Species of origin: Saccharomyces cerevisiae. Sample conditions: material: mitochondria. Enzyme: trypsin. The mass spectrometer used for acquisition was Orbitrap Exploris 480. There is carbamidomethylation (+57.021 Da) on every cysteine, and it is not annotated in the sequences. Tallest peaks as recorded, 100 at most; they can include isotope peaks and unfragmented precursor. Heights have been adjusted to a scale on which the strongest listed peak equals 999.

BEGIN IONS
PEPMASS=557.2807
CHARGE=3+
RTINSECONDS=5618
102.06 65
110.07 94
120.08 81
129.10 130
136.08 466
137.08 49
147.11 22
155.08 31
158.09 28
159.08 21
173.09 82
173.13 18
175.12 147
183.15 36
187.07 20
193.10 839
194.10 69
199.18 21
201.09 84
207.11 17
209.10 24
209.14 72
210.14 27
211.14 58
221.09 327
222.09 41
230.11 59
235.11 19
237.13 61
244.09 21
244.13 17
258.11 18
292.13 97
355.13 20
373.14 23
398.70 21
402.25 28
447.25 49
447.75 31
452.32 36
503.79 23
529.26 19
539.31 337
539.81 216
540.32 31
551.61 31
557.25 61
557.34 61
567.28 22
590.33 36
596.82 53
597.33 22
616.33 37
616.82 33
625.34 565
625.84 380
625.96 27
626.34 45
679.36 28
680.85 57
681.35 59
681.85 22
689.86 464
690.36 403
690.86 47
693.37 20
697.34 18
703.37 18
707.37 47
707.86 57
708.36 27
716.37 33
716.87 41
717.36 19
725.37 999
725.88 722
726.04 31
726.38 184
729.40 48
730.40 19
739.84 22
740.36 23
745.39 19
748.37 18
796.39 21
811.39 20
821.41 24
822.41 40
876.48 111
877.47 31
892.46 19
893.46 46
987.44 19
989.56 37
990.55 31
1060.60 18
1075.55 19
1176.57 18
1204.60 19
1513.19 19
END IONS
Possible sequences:
* GYAEGDAIFRSSAGLR (prob. 99%)
Modified residues: none
Elemental formula: C72H112N22O24
Calculated mass: 1668.8220 Da
Precursor mass error: -1.0 ppm
Intensity explained: 82%
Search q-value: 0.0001
Source protein: MICOS complex subunit MIC10 (MIC10, Q96VH5)
Location: 78-93
Organism: Saccharomyces cerevisiae
Measured neutral mass: 1668.820 Da
Residues the ladder does not order: G1-Y2, F9-R10, S11-L15
Peak annotations: 725.37 (y14++) | 193.10 (a2) | 725.88 (y14++ M+1) | 625.34 (y12++) | 136.08 (immonium Y) | 689.86 (y13++) | 690.36 (y13++ M+1) | 625.84 (y12++ M+1) | 539.31 (y10++) | 221.09 (b2) | 539.81 (y10++ M+1) | 726.38 (y14++ M+2) | 175.12 (y1) | 876.48 (y8-NH3) | 292.13 (b3) | 201.09 (int(AE)) | 173.09 (int(AE-CO)) | 120.08 (immonium F) | 194.10 (a2 M+1) | 102.06 (immonium E) | 681.35 (y13-H2O++ M+1) | 680.85 (y13-H2O++) | 596.82 (y11++) | 137.08 (immonium Y M+1) | 447.25 (y8++) | 729.40 (y7-NH3) | 690.86 (y13++ M+2) | 626.34 (y12++ M+2) | 716.87 (y14-NH3++) | 222.09 (b2 M+1) | 616.33 (y12-H2O++) | 989.56 (y9-NH3) | 590.33 (y6) | 716.37 (y14-H2O++) | 616.82 (y12-NH3++) | 540.32 (y10++ M+2) | 447.75 (y8++ M+1) | 990.55 (y9-NH3 M+1) | 158.09 (y1-NH3) | 373.14 (int(AEGD)) | 503.79 (y9++) | 597.33 (y11++ M+1) | 739.84 (b15-NH3++) | 159.08 (int(SA)) | 244.09 (int(GDA)) | 187.07 (int(EG)) | 730.40 (y7-NH3 M+1) | 748.37 (b15++) | 1060.60 (y10-NH3) | 258.11 (int(AEG))